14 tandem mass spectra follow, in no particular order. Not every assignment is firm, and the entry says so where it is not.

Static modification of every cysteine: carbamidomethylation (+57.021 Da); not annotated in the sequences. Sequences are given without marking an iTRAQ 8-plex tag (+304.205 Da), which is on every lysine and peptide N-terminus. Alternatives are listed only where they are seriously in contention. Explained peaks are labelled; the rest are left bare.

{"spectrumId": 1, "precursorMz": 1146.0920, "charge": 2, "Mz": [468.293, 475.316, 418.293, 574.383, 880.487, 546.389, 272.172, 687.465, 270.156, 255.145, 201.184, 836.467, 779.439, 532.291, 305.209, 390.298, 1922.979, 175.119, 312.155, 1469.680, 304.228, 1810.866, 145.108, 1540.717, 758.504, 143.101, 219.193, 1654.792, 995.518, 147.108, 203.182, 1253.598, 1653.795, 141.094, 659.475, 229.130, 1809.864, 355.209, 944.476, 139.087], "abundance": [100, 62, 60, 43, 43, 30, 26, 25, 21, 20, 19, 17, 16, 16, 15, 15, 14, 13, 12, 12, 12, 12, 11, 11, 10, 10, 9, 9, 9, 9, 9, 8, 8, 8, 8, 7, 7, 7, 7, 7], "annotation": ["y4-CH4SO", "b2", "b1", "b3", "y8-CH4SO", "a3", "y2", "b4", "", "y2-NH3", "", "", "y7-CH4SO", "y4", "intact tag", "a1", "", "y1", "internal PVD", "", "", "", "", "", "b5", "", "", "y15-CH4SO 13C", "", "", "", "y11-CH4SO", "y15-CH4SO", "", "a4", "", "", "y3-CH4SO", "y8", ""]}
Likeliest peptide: LGVLASEEEDTPVDLM[Oxidation]PR
ID confidence: firm

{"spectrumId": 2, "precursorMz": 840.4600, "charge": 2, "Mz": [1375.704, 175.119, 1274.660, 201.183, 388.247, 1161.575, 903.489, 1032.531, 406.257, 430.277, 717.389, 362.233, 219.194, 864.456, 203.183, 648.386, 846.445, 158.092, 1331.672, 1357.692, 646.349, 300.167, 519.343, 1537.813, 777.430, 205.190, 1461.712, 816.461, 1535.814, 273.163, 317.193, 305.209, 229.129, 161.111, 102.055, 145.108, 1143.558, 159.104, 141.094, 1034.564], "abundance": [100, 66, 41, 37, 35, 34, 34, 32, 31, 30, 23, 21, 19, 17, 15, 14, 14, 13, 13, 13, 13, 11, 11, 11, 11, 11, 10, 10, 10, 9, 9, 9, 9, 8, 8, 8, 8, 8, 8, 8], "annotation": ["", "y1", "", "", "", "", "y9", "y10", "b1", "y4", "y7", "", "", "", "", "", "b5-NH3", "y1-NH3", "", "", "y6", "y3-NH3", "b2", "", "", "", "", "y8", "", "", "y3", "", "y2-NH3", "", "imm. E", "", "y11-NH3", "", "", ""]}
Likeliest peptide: TLQESVASELAAR with an M+1 precursor
ID confidence: good

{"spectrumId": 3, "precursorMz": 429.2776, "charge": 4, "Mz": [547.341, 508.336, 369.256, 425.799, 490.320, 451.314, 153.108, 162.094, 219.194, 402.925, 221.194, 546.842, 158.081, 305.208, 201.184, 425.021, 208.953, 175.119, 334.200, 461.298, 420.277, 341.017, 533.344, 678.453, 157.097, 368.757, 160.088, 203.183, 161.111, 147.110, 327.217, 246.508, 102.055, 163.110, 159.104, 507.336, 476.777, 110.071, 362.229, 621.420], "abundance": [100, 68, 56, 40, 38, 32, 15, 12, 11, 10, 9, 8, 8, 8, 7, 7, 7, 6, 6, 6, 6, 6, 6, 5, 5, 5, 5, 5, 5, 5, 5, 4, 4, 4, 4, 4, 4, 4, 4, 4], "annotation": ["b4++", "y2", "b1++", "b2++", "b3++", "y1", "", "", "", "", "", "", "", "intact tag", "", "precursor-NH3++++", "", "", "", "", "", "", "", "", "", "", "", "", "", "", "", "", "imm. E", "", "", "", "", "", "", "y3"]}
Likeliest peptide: KIENIGK
ID confidence: good

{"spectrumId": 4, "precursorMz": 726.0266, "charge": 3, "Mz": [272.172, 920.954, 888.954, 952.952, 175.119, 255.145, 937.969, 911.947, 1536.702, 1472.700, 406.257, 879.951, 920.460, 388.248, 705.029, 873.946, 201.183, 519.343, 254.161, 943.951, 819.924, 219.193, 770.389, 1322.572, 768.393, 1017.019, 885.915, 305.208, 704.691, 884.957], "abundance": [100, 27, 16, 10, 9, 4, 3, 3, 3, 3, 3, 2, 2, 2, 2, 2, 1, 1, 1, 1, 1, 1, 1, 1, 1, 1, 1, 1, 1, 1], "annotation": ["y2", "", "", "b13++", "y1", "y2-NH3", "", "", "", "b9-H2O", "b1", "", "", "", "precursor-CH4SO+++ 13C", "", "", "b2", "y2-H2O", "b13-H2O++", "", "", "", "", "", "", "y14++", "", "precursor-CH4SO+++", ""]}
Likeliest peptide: TLM[Oxidation]EYDRNM[Oxidation]LVSDPR
ID confidence: good

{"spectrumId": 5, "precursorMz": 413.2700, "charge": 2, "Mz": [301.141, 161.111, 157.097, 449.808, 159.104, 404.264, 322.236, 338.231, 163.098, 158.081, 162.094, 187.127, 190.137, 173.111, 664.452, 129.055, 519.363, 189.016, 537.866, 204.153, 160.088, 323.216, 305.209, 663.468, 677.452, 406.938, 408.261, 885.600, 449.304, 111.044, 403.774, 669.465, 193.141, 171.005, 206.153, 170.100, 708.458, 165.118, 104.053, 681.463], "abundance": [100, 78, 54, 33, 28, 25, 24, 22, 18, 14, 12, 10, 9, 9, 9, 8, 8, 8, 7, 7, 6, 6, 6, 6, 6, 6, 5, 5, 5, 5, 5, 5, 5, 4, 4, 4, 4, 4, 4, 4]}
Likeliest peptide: unidentified

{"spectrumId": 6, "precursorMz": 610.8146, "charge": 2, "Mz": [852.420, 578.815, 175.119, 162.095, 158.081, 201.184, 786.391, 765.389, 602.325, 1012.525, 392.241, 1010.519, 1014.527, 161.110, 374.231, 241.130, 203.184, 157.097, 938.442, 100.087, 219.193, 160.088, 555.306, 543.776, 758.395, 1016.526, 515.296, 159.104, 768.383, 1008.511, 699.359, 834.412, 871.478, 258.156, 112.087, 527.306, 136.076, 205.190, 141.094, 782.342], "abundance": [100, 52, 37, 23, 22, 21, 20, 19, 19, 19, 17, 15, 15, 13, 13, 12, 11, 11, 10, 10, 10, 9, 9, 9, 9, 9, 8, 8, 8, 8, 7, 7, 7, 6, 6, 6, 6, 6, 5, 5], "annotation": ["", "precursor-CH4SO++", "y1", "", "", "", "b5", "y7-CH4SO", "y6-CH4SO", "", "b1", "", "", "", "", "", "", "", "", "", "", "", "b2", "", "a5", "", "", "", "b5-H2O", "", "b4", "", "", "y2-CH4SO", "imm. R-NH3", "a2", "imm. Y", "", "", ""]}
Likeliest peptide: SYSGSLM[Oxidation]R
ID confidence: good

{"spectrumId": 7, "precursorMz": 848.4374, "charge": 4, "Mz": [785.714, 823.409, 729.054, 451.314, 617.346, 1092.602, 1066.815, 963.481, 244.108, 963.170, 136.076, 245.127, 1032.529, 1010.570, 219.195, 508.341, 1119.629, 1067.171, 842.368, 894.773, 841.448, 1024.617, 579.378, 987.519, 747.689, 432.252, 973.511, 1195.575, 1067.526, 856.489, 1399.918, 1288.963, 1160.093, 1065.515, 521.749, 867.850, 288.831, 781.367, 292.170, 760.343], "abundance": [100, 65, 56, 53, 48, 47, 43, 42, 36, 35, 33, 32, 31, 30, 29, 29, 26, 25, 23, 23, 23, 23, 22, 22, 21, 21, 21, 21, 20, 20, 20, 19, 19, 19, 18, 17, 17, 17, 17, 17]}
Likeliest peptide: unassigned

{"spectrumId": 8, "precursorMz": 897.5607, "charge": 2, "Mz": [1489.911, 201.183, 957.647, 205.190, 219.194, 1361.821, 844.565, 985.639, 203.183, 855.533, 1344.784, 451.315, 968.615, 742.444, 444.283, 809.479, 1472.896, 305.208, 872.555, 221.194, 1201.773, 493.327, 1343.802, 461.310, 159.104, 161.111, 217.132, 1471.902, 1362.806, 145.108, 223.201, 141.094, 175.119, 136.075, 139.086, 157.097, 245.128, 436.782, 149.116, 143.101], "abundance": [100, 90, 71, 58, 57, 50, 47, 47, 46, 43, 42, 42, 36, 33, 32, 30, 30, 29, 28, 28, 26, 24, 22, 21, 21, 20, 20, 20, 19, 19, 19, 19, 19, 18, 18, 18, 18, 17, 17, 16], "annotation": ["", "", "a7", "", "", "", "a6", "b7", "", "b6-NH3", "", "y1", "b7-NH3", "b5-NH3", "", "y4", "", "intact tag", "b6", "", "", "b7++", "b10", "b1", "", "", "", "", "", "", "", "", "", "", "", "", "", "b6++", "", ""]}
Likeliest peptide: RIAGGILPFNK
ID confidence: fair

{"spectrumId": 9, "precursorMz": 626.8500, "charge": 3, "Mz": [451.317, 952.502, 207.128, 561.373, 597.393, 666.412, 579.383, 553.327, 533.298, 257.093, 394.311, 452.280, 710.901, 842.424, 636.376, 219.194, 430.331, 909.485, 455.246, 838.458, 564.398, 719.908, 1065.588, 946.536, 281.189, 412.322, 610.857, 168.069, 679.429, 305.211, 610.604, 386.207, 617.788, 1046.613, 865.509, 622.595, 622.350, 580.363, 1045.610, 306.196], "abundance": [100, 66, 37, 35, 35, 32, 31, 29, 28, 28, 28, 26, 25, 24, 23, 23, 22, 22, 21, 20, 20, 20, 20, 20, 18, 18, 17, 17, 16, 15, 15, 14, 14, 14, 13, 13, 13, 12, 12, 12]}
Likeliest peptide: unidentified

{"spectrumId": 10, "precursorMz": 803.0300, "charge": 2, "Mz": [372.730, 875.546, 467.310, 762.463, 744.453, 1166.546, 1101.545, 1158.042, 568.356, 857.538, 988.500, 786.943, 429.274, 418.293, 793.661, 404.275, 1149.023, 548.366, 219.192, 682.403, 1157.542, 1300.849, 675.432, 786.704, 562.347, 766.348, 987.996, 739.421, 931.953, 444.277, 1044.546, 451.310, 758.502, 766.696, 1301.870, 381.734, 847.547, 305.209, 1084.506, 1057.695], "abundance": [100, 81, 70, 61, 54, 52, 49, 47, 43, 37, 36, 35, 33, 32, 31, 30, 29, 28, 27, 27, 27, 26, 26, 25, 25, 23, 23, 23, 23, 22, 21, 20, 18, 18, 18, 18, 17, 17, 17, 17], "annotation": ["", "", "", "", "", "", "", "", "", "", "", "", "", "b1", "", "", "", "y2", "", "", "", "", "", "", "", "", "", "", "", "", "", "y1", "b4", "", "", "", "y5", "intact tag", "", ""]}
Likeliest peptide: ILNIVVTPK
ID confidence: tentative

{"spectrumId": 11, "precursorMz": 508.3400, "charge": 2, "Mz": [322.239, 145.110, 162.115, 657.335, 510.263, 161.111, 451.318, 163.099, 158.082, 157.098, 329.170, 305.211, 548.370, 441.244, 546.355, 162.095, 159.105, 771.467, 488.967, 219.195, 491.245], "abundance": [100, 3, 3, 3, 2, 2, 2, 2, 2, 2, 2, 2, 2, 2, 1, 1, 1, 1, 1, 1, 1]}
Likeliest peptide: none found

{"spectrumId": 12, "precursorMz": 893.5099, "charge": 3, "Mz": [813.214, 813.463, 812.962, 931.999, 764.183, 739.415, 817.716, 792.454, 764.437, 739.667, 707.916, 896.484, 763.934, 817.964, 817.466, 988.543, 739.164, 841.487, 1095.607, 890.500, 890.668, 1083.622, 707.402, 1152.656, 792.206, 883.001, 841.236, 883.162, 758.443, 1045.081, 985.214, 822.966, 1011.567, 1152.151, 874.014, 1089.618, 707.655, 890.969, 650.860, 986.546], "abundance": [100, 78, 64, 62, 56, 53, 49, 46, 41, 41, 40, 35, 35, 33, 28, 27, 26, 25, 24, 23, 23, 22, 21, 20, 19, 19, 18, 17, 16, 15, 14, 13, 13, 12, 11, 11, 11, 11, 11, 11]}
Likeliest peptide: unidentified

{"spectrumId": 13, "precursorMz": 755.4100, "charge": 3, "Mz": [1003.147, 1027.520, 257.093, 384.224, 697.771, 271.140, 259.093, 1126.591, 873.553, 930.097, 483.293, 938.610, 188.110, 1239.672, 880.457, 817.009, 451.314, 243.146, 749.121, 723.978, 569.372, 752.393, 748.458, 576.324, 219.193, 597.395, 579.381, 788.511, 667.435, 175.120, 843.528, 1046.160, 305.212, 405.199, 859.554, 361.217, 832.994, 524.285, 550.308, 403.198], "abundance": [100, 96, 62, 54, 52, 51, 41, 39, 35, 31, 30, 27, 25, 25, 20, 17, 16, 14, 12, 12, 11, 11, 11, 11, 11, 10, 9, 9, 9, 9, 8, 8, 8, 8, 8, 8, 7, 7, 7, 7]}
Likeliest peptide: unassigned

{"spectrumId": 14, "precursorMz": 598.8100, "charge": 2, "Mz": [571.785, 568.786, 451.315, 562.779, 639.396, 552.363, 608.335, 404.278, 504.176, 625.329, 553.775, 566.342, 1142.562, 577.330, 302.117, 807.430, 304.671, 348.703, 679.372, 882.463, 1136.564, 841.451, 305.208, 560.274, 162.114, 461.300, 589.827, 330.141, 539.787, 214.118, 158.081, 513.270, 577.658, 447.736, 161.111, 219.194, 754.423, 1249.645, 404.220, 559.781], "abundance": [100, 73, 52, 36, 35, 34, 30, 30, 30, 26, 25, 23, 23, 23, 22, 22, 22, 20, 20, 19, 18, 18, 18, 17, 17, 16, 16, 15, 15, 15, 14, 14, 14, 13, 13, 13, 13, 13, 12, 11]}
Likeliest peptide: no confident match

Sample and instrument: Biological source: Phaeodactylum tricornutum. Protease: trypsin. The mass spectrometer used for acquisition was LTQ Orbitrap Velos.